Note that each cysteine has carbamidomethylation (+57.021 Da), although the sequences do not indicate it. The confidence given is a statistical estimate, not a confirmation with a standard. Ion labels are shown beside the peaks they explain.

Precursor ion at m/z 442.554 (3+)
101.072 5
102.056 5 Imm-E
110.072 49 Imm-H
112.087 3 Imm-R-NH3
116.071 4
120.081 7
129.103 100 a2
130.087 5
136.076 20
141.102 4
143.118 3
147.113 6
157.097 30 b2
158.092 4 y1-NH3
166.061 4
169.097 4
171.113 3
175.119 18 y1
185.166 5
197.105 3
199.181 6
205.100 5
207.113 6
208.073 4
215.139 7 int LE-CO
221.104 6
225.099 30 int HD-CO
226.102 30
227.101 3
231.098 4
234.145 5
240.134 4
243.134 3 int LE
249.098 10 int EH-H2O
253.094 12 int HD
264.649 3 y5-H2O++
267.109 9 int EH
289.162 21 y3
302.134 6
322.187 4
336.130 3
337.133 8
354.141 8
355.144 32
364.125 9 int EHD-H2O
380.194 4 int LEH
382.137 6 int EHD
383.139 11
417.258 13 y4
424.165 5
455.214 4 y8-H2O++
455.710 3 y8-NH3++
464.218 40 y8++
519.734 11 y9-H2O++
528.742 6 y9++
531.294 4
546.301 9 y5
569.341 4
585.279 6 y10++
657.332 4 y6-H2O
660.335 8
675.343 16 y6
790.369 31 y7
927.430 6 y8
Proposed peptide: GVLEHDEEKGGR
Estimated probability: 0.99
Next best: n/a
Chemical formula: C54H88N18O21
Calculated monoisotopic mass: 1324.6371 Da
Intensity explained: 66%
Backbone bonds with an ion: 9 of 11
Observed mass: 1324.640 Da
Peptide ends: one end was not made by the enzyme

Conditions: The sample was obtained from Neurospora crassa. Sample conditions: strain: FGSC 2489; genotype: wild type; medium: Vogel's salts, pre-grown on 2% sucrose; treatment: D-galacturonic acid + L-rhamnose; dose: 1 mM each; time: 2 minute. The proteins underwent trypsin digestion. The instrument in this experiment was Q Exactive.